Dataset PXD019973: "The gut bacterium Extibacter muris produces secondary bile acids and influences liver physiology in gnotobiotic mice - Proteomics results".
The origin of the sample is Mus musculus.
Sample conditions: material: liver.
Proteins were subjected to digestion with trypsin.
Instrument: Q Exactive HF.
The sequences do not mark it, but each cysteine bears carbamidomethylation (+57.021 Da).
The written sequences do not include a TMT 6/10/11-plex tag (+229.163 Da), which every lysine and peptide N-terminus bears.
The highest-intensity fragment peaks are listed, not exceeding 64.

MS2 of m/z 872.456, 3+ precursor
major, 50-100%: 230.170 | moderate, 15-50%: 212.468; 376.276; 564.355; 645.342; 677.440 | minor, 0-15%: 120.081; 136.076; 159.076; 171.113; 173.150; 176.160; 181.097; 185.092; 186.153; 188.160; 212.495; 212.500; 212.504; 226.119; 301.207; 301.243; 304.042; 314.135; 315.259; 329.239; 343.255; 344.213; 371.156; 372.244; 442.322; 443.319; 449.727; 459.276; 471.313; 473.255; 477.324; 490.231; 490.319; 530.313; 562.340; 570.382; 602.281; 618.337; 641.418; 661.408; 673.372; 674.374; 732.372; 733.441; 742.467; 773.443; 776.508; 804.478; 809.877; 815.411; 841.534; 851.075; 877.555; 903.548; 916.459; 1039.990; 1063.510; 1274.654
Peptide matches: {"AASADSTTEGTPTDGFTVLSTK": "very high, 99%"}
Molecular formula: C106[13C]8H185N25[15N]2O42; Calculated mass: 2614.3380 Da; Explained intensity: 53%; Bonds covered: 13 of 21; From protein: Core histone macro-H2A.1 (Macroh2a1, Q9QZQ8); Observed mass: 2614.346 Da
Fragment matches: 230.170 intact tag | 376.276 y1 | 645.342 b5 | 677.440 y4 | 564.355 y3 | 477.324 y2 | 120.081 imm. F | 314.135 internal PTD | 301.207 b1 | 530.313 b4 | 877.555 y6 | 732.372 b6 | 459.276 b3 | 1063.510 b9 | 371.156 internal PTDG | 776.508 y5 | 916.459 b8-H2O | 815.411 b7-H2O | 372.244 b2